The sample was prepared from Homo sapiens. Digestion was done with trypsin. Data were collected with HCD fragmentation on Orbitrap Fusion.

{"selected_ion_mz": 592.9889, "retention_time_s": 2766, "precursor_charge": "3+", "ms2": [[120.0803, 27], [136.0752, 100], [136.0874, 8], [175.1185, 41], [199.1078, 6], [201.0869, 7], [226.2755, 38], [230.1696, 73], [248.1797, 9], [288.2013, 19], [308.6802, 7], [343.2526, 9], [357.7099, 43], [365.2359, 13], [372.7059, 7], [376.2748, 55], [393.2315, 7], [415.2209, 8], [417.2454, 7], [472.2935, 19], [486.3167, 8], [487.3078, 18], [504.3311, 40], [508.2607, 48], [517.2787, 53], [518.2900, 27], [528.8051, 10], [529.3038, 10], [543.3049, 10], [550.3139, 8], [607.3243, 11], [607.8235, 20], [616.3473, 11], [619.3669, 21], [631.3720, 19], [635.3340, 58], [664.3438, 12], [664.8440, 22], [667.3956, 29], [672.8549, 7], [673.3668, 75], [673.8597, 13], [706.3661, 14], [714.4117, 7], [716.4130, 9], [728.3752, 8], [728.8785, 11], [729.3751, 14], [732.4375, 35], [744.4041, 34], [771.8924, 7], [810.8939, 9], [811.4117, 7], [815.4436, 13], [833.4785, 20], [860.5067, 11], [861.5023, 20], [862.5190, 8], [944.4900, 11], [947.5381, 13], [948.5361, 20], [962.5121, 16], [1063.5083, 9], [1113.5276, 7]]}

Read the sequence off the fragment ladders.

Precursor at m/z 592.9889 and 3+, hence neutral mass 1775.945 Da.

The y ladder begins at 19.018 (water plus a proton) and is read from the C-terminus:
y1 175.1185: +156.1007 = R
y2 288.2013: +113.0828 = L/I
y3 417.2454: +129.0441 = E
y4 518.2900: +101.0446 = T
y5 631.3720: +113.0820 = L/I
y7 833.4785: +202.1065 = tentatively T + T
y8 962.5121: +129.0336 = E
From the last y ion to the intact peptide (MH+): 814.44 = an unassigned stretch

We read the b series from the N-terminus, starting from a proton (1.007):
b ion 517.2787: +516.2714 = possibly T + W, after taking off the terminal +229.16
b ion 616.3473: +99.0686 = V
b ion 673.3668: +57.0195 = G
b ion 744.4041: +71.0373 = A
b ion 815.4436: +71.0395 = A
b ion 944.4900: +129.0464 = E

Result: <516.2714>VGAAE<202.1065>LTELR, incomplete where a mass is shown. L is written for L/I.

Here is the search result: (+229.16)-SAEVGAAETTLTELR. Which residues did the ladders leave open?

The gap of 516.2714 is (+229.16)-SAE, calculated 516.275.
The gap of 202.1065 is TT, calculated 202.095.
Whole peptide: calculated 1775.947 Da, measured 1775.945.

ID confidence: confident
Fragment matches:
mz,ion
673.3668,b5
230.1696,whole tag
517.2787,b3
357.7099,y6-H2O^2
175.1185,y1
744.4041,b6
518.2900,y4
833.4785,y7
631.3720,y5
288.2013,y2
962.5121,y8
815.4436,b7
944.4900,b8
616.3473,b4
716.4130,a6
714.4117,y6-H2O
417.2454,y3